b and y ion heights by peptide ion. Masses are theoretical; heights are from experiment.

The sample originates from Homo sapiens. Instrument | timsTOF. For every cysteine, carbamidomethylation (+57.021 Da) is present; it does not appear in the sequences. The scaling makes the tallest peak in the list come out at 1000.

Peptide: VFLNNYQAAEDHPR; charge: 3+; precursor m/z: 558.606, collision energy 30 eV
BEGIN PEAKS
543.752 → 1000 = y(9)^2
600.773 → 793 = y(10)^2
923.433 → 770 = y(8)
588.314 → 730 = b(5)
657.795 → 690 = y(11)^2
398.191 → 675 = y(7)^2
1086.496 → 611 = y(9)
724.337 → 603 = y(6)
409.231 → 587 = y(3)
653.300 → 516 = y(5)
247.144 → 428 = b(2)
714.337 → 397 = y(12)^2
795.374 → 341 = y(7)
1314.582 → 206 = y(11)
END PEAKS

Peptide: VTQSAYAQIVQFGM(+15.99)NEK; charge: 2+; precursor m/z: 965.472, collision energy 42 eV
BEGIN PEAKS
594.255 → 1000 = y(5)
968.451 → 943 = y(8)
1654.789 → 579 = b(15)
962.494 → 571 = b(9)
849.410 → 550 = b(8)
650.314 → 514 = b(6)
416.214 → 464 = b(4)
1336.690 → 357 = b(12)
721.352 → 343 = b(7)
869.382 → 264 = y(7)
1601.763 → 264 = y(14)
1081.535 → 257 = y(9)
1280.630 → 236 = y(11)
1061.563 → 193 = b(10)
741.324 → 179 = y(6)
END PEAKS

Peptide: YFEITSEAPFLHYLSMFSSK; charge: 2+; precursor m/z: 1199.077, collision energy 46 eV
BEGIN PEAKS
741.345 → 1000 = b(6)
941.425 → 649 = b(8)
234.145 → 626 = y(2)
321.177 → 563 = y(3)
1099.524 → 477 = y(9)
440.182 → 454 = b(3)
870.388 → 448 = b(7)
654.313 → 356 = b(5)
686.318 → 351 = y(6)
1527.766 → 345 = y(13)
1038.478 → 328 = b(9)
468.245 → 322 = y(4)
1298.630 → 316 = b(11)
553.266 → 276 = b(4)
1456.729 → 253 = y(12)
1185.546 → 224 = b(10)
599.286 → 218 = y(5)
962.465 → 184 = y(8)
END PEAKS

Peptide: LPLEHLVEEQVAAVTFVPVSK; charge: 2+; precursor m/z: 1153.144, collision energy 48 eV
BEGIN PEAKS
1117.662 → 1000 = y(11)
802.482 → 515 = b(7)
876.519 → 515 = y(8)
430.266 → 426 = y(4)
1287.694 → 327 = b(11)
676.403 → 297 = y(6)
END PEAKS

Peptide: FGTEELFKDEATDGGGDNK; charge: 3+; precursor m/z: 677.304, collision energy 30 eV
BEGIN PEAKS
677.314 → 1000 = b(6)
733.842 → 857 = y(14)^2
662.274 → 845 = y(7)
603.765 → 750 = y(12)^2
963.401 → 714 = y(10)
677.299 → 696 = y(13)^2
382.164 → 661 = y(8)^2
564.230 → 661 = b(5)
435.187 → 655 = b(4)
798.363 → 655 = y(15)^2
205.097 → 649 = b(2)
534.256 → 637 = b(9)^2
598.777 → 607 = b(10)^2
913.408 → 536 = y(17)^2
306.145 → 518 = b(3)
834.359 → 500 = y(9)
1267.584 → 494 = b(11)
1078.428 → 482 = y(11)
490.226 → 476 = y(5)
261.156 → 458 = y(2)
942.400 → 458 = b(18)^2
547.247 → 452 = y(6)
634.296 → 440 = b(11)^2
763.322 → 435 = y(8)
1196.547 → 417 = b(10)
417.683 → 411 = y(9)^2
770.844 → 405 = b(14)^2
799.354 → 375 = b(15)^2
824.383 → 339 = b(7)
684.820 → 327 = b(12)^2
941.919 → 262 = y(18)^2
1067.504 → 238 = b(9)
1483.659 → 185 = b(13)
862.884 → 155 = y(16)^2
742.333 → 125 = b(13)^2
END PEAKS

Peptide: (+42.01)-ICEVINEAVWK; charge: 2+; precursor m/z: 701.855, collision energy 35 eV
BEGIN PEAKS
432.261 → 1000 = y(3)
859.467 → 695 = y(7)
445.175 → 531 = b(3)
971.450 → 520 = b(8)
771.371 → 508 = b(6)
746.383 → 475 = y(6)
333.192 → 378 = y(2)
503.298 → 378 = y(4)
657.328 → 367 = b(5)
958.536 → 362 = y(8)
316.133 → 333 = b(2)
1087.578 → 299 = y(9)
1247.609 → 209 = y(10)
END PEAKS

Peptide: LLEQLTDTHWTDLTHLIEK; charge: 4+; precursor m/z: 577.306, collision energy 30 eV
BEGIN PEAKS
427.261 → 1000 = y(7)^2
747.391 → 875 = y(12)^2
356.218 → 742 = b(3)
855.428 → 633 = y(14)^2
911.970 → 617 = y(15)^2
968.541 → 609 = y(8)
976.000 → 484 = y(16)^2
502.324 → 469 = y(4)
853.514 → 438 = y(7)
740.430 → 430 = y(6)
276.155 → 406 = y(2)
639.382 → 320 = y(5)
1069.589 → 242 = y(9)
END PEAKS

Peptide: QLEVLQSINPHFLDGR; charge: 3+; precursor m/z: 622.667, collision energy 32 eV
BEGIN PEAKS
642.328 → 1000 = y(11)^2
371.193 → 974 = b(3)
478.241 → 968 = y(8)^2
347.167 → 865 = y(3)
841.432 → 865 = y(7)
232.140 → 813 = y(2)
812.926 → 742 = y(14)^2
372.693 → 716 = y(6)^2
698.870 → 709 = y(12)^2
470.261 → 658 = b(4)
460.251 → 606 = y(4)
1068.558 → 542 = y(9)
798.436 → 516 = b(7)
955.474 → 516 = y(8)
748.404 → 394 = y(13)^2
607.320 → 348 = y(5)
242.150 → 342 = b(2)
869.468 → 342 = y(15)^2
1155.591 → 277 = y(10)
744.379 → 239 = y(6)
711.404 → 181 = b(6)
578.299 → 148 = y(10)^2
END PEAKS